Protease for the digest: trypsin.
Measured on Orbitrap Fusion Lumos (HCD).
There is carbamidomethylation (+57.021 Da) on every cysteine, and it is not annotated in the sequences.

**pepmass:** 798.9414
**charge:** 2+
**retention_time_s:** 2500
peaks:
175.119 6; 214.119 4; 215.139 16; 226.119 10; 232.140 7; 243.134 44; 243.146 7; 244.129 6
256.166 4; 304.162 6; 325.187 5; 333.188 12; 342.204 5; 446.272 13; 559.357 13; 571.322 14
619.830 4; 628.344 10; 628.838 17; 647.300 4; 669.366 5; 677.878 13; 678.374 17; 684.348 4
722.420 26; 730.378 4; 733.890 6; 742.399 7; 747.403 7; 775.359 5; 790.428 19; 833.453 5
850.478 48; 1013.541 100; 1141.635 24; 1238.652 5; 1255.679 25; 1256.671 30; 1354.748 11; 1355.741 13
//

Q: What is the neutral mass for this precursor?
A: 1595.868 Da, from (m/z − 1.00728) × 2.

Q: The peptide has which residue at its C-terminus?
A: Arginine, R.

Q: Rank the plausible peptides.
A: LEVNKYQYLLTGR
Confidence in the match: 99%
Next best: none in contention

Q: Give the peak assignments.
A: 175.12 -> y1, 214.12 -> internal VN, 215.14 -> a2, 232.14 -> y2, 243.13 -> b2, 243.15 -> internal NK, 333.19 -> y3, 342.20 -> b3, 446.27 -> y4, 559.36 -> y5, 571.32 -> y9++, 619.83 -> y10-NH3++, 628.34 -> y10++, 669.37 -> y11-NH3++, 677.88 -> y11++, 678.37 -> y11++ iso1, 722.42 -> y6, 730.38 -> b6-NH3, 733.89 -> y12-NH3++, 742.40 -> y12++, 747.40 -> b6, 790.43 -> precursor-NH3++, 833.45 -> y7-NH3, 850.48 -> y7, 1013.54 -> y8, 1141.64 -> y9, 1238.65 -> y10-NH3, 1255.68 -> y10, 1354.75 -> y11, 1355.74 -> y11 iso1

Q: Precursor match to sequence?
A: The expected m/z is 798.9408, making the error +0.7 ppm.

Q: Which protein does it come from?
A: Metalloproteinase inhibitor 3 (TIMP3, P35625), residues 95 to 107.